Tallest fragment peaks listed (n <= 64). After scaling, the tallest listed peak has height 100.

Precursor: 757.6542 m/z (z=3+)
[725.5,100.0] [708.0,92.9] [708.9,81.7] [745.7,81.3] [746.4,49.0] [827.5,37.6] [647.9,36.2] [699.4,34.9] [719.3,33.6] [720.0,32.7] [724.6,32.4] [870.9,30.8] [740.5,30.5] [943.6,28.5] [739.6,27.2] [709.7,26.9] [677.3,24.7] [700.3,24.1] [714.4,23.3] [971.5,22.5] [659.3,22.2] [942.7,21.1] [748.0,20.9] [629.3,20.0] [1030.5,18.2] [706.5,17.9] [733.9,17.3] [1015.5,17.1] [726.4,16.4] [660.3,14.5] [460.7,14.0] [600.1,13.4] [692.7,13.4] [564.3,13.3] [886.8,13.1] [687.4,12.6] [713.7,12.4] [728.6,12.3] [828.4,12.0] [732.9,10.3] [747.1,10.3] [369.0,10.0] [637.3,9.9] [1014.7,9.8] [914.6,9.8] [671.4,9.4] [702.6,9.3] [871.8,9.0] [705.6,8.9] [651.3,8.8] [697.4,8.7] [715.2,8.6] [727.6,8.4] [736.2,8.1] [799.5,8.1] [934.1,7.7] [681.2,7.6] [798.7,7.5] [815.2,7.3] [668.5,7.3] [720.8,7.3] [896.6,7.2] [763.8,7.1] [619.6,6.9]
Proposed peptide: (+42.01)-AESGGSSGSSQS(+79.97)PERPSSLADR 45% / (+42.01)-AESGGSSGS(+79.97)SQSPERPSSLADR 30% / (+42.01)-AESGGSSGSS(+79.97)QSPERPSSLADR 25%
The doubt is over which residue is modified.
Protein: Kelch-like protein 26 (Klhl26, Q8BGY4); Position in protein: 2-23; Taxon: Mus musculus
Peak labels (top candidate):
[725.5,100.0](?) [708.0,92.9](?) [708.9,81.7](?) [745.7,81.3](?) [746.4,49.0](?) [827.5,37.6](y15²⁺) [647.9,36.2](y11²⁺) [699.4,34.9](?) [719.3,33.6](?) [720.0,32.7](?) [724.6,32.4](precursor-H3PO4³⁺) [870.9,30.8](y16²⁺) [740.5,30.5](?) [943.6,28.5](?) [739.6,27.2](?) [709.7,26.9](?) [677.3,24.7](?) [700.3,24.1](?) [714.4,23.3](?) [971.5,22.5](y19²⁺) [659.3,22.2](?) [942.7,21.1](y18²⁺ or b20-H3PO4²⁺) [748.0,20.9](?) [629.3,20.0](?) [1030.5,18.2](y9) [706.5,17.9](y13-H3PO4²⁺) [733.9,17.3](?) [1015.5,17.1](?) [726.4,16.4](?) [660.3,14.5](?) [460.7,14.0](?) [600.1,13.4](b7-H2O) [692.7,13.4](?) [564.3,13.3](?) [886.8,13.1](?) [687.4,12.6](?) [713.7,12.4](?) [728.6,12.3](?) [828.4,12.0](?) [732.9,10.3](?) [747.1,10.3](?) [369.0,10.0](b4-H2O) [637.3,9.9](?) [1014.7,9.8](?) [914.6,9.8](y17²⁺) [671.4,9.4](?) [702.6,9.3](?) [871.8,9.0](?) [705.6,8.9](?) [651.3,8.8](?) [697.4,8.7](?) [715.2,8.6](?) [727.6,8.4](?) [736.2,8.1](?) [799.5,8.1](?) [934.1,7.7](?) [681.2,7.6](?) [798.7,7.5](y14²⁺) [815.2,7.3](?) [668.5,7.3](?) [720.8,7.3](?) [896.6,7.2](?) [763.8,7.1](?) [619.6,6.9](?)

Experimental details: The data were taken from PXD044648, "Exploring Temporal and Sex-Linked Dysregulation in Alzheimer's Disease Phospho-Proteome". This sample is of Mus musculus origin. Conditions of this sample: material: hippocampus; time: 9 months of age; extract: TiO2-enriched phosphopeptides. Proteins were subjected to digestion with trypsin. Fragmentation was carried out by CID, with LTQ Orbitrap Elite as the instrument. The fragment scans are low resolution (about ±0.5 m/z).